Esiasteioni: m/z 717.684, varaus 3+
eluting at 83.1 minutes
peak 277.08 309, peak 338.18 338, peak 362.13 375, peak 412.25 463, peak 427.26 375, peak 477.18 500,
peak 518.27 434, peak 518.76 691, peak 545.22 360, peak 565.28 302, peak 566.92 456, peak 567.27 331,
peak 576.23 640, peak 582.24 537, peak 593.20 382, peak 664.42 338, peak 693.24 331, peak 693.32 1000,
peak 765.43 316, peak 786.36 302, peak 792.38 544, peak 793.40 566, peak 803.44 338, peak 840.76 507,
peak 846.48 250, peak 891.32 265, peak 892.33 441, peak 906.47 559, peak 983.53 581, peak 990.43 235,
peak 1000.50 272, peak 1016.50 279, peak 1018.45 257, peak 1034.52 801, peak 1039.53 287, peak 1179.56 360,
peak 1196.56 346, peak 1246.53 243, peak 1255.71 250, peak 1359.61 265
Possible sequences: {"VDM[Oxidation]VDDAELLELVEM[Oxidation]EIR": "highly likely"}
Mods: oxidation on M3 and oxidation on M15
Backbone bonds with an ion: 7 of 17
Precursor neutral mass: 2150.030 Da
Peaks accounted for:
362.13	b3
565.28	y9-H2O++
576.23	b5
693.32	y5
792.38	y6
891.32	b8
1016.50	y8-H2O
1034.52	y8
1246.53	b11
1359.61	b12

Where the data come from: The sample derives from Flavobacterium johnsoniae. Conditions of this sample: medium: CYE medium. Digestion enzyme: trypsin. Spectra were acquired on timsTOF Pro.